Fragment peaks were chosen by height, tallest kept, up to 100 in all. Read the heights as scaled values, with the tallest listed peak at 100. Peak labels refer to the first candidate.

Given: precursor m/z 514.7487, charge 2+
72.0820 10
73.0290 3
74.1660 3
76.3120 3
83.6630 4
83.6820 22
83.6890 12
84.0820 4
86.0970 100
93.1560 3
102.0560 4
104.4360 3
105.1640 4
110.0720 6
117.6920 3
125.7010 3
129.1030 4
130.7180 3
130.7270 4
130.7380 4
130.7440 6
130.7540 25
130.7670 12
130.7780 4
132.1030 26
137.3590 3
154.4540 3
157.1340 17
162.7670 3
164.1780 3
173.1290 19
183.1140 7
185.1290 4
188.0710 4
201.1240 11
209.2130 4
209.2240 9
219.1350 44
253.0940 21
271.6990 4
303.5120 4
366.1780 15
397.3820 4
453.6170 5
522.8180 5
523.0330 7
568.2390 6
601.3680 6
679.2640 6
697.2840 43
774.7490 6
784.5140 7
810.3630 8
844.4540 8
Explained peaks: imm L/I at 86.0970, imm E at 102.0560, imm H at 110.0720, y(1) at 132.1030, y(2)-H2O at 201.1240, y(2) at 219.1350, b(2) at 253.0940, b(3) at 366.1780, b(5) at 568.2390, b(6)-H2O at 679.2640, b(6) at 697.2840, b(7) at 810.3630
First choice: DHISDEISI
Confidence: moderate, 80%
Next best: DHLSDEISI [very low, 20%]
Leucine and isoleucine cannot be told apart here.
Neutral mass: 1027.483 Da

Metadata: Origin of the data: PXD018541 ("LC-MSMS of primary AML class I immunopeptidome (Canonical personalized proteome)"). The analysed material came from Homo sapiens. Measurement was carried out with no protease digestion. Instrument of acquisition: Q Exactive HF.